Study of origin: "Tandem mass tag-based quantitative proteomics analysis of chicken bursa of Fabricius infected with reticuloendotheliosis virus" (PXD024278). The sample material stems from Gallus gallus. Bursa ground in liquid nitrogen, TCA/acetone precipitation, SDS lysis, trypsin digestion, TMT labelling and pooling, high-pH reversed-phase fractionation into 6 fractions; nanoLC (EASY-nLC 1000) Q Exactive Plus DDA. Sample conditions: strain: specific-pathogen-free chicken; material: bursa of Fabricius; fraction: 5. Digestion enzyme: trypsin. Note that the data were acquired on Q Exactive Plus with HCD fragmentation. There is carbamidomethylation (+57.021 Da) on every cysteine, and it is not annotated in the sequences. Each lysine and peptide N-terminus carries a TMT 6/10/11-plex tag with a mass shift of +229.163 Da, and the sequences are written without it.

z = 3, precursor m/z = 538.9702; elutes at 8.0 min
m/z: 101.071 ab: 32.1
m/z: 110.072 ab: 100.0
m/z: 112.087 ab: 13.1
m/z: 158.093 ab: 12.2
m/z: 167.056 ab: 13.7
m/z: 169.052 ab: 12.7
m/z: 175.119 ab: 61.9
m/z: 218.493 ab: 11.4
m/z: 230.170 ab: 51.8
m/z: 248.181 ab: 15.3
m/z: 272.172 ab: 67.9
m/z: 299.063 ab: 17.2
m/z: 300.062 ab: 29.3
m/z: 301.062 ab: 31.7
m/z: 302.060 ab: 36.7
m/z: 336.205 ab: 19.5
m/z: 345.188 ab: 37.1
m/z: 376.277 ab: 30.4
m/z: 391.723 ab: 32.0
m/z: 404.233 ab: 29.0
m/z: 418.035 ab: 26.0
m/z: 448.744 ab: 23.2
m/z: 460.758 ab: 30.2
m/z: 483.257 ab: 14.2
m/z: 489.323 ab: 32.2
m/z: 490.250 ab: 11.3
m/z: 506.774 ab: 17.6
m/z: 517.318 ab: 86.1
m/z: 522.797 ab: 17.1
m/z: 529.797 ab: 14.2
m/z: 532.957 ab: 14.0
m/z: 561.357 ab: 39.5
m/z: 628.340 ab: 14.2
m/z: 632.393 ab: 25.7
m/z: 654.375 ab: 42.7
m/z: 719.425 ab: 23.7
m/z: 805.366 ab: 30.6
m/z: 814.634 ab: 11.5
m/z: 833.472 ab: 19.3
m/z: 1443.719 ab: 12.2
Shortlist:
- SSIHQNSAGQK 99%
Molecular formula: C62[13C]8H117N19[15N]2O22
Calculated mass: 1613.8891 Da
Precursor mass error: -0.2 ppm
Intensity explained: 50%
Bonds covered: 8 of 10
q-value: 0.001
Peak labels: 376.277 y1, 561.357 y3, 632.393 y4, 719.425 y5, 833.472 y6, 404.233 b2, 517.318 b3, 654.375 b4, 391.723 b5^2+, 448.744 b6^2+, 483.257 b7-H2O^2+, 489.323 a3, 101.071 immonium Q, 110.072 immonium H, 230.170 tag ion